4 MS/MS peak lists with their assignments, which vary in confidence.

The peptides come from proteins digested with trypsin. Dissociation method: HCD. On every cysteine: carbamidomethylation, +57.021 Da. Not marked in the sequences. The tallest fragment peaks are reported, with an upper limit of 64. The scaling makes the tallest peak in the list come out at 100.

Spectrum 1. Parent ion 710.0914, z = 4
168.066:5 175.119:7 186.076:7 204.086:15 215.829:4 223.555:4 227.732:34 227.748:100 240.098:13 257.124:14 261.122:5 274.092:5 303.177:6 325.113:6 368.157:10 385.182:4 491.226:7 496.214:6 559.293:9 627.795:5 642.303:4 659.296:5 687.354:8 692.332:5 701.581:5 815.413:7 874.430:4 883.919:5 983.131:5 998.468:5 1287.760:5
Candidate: YPPQQQQQQQQQQQQQQQQQQR (high)
Error: +0.6 ppm; Intensity explained: 14%; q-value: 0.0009
Assigned peaks:
559.293,y4
687.354,y5
815.413,y6
175.119,y1
303.177,y2
998.468,b8
261.122,b2

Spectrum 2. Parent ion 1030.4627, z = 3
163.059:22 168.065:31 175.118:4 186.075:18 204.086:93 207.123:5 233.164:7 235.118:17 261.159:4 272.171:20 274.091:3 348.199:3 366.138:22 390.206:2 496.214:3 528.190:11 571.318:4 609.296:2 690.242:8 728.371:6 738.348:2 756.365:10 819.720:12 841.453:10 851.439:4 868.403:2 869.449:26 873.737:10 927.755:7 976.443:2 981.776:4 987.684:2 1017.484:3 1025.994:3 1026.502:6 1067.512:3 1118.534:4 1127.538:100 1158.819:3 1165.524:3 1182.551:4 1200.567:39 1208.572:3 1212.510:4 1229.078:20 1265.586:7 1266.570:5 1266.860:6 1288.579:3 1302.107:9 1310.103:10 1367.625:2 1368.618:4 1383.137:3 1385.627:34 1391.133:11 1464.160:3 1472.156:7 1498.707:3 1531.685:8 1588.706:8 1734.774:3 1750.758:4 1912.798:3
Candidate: MAAEKQIPGGGSGGGGSGGGGGGGGSGGGRSAGGDENK (low)
Assigned peaks:
1127.538,b12
1200.567,b31^2+
869.449,b8
1472.156,b37^2+
851.439,b8-H2O
261.159,y2
1288.579,y15-NH3
1734.774,y22
390.206,y3

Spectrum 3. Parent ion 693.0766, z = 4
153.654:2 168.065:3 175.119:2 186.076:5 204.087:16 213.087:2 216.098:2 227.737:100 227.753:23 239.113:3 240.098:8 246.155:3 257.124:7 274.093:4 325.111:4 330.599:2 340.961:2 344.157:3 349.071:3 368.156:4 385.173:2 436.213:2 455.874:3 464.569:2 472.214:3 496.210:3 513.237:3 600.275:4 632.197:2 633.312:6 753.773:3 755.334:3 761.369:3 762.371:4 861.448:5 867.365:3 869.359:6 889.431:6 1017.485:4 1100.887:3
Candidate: SQQQQQQQQQQQQQQQQQQMAR (high)
Error: +0.6 ppm; Intensity explained: 13%; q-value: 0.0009
Assigned peaks:
633.312,y5
889.431,y7
600.275,b5
1017.485,y8
761.369,y6
472.214,b4
246.155,y2
344.157,b3
175.119,y1
216.098,b2

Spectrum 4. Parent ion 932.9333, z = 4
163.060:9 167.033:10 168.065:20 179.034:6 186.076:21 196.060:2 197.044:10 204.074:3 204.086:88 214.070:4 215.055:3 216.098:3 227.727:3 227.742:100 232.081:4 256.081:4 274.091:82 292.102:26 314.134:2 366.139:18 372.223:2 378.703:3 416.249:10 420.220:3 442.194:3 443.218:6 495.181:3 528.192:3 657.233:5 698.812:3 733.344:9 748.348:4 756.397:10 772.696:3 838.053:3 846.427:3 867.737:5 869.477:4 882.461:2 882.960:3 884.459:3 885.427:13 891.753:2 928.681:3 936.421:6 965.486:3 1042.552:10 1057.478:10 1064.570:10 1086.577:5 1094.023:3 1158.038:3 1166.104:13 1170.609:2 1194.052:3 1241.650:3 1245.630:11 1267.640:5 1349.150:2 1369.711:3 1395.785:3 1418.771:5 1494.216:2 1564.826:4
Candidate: SPEQPAGSDTPSELVLSGHGPAAEASGAAGDPADADPATK (low)
Assigned peaks:
885.427,y9
416.249,y4
1057.478,y11
443.218,y9^2+
928.681,prec-NH3^4+
442.194,b4
698.812,y16-H2O^2+
1158.038,b24^2+
314.134,b3